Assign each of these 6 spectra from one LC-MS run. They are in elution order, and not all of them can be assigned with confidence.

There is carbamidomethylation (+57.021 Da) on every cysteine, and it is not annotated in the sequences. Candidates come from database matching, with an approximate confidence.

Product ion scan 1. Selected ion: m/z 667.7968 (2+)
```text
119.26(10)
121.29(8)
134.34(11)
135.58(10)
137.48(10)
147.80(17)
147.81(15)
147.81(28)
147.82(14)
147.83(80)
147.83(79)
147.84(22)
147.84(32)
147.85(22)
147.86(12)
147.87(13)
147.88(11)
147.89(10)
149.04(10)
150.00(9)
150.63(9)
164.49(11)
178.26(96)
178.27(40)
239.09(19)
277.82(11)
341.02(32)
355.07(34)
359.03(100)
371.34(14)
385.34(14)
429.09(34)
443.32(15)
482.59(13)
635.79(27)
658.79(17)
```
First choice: no confident match

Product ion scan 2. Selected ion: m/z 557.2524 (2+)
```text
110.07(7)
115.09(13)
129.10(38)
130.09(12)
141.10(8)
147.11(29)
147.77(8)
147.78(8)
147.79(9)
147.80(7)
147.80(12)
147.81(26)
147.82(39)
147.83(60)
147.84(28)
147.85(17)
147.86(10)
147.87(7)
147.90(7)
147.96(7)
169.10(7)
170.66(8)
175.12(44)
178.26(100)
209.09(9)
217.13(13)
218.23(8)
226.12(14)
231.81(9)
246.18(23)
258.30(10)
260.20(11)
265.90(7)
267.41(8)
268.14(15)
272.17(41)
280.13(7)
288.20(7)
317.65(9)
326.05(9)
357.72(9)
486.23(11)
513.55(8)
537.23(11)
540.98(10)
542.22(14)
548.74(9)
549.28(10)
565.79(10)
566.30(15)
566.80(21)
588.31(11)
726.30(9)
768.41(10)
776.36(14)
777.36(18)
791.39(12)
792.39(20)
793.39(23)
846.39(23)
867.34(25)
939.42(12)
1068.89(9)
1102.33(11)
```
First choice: unknown

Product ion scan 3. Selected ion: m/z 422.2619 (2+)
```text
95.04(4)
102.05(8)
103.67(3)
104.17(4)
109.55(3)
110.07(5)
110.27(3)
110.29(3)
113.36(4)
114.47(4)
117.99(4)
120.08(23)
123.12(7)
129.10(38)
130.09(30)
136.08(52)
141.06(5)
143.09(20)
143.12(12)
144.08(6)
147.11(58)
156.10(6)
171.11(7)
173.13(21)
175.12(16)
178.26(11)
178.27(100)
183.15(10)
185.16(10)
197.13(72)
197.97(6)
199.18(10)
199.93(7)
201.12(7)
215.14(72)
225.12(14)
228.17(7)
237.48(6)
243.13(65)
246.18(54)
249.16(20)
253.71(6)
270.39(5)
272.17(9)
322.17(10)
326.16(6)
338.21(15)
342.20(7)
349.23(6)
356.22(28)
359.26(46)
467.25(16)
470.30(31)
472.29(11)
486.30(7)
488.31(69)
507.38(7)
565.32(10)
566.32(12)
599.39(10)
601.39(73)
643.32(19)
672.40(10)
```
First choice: ELLEIVK
Confidence in the match: probable, 85%
Elemental formula: C39H70N8O12; Calculated mass: 842.5113 Da; Mass error: -2.5 ppm; Backbone bonds with an ion: 5 of 6
Ions assigned: 102.05 = a1; 129.10 = y1-H2O; 130.09 = y1-NH3; 147.11 = y1; 215.14 = a2; 225.12 = b2-H2O; 228.17 = y2-H2O; 243.13 = b2; 246.18 = y2; 338.21 = b3-H2O; 342.20 = int. EIV; 349.23 = y6-NH3(2+); 356.22 = b3; 359.26 = y3; 467.25 = b4-H2O; 470.30 = y4-H2O; 488.31 = y4; 601.39 = y5

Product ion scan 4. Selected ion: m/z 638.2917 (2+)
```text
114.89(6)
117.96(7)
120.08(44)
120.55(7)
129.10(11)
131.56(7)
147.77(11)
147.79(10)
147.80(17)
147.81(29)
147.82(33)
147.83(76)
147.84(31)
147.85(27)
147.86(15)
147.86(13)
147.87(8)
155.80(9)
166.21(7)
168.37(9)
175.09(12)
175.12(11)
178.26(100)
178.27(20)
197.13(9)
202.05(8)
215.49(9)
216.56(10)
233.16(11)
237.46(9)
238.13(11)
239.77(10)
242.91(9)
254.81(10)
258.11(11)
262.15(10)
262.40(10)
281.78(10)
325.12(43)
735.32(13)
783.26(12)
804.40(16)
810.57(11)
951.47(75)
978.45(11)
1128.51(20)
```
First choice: no confident match

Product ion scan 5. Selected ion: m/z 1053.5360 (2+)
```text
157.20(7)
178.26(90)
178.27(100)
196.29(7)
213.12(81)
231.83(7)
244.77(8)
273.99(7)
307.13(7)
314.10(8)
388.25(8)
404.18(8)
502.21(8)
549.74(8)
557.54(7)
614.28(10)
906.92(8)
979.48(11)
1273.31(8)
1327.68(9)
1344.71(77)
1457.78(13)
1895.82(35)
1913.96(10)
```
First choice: ESDVAFIPTSGLSGENLITR
Confidence in the match: uncertain, 60%
Ions assigned: 314.10 = b3-H2O; 502.21 = b5; 1327.68 = y13-NH3; 1344.71 = y13; 1457.78 = y14; 1913.96 = b19-H2O

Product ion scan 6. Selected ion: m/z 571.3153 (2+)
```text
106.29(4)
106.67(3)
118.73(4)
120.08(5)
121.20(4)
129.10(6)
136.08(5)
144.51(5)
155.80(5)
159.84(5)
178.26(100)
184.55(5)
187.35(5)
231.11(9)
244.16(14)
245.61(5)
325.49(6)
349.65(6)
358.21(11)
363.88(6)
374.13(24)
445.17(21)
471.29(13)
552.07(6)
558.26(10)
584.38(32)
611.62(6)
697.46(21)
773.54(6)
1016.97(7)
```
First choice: no confident match

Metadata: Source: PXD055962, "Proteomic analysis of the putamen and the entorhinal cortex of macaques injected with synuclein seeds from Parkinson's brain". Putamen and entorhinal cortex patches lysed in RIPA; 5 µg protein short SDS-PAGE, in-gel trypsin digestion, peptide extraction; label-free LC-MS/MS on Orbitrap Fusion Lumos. Recorded for this sample: organism: Papio (baboon). The proteins had been digested by trypsin. MS/MS on Orbitrap Fusion Lumos, fragmentation by HCD.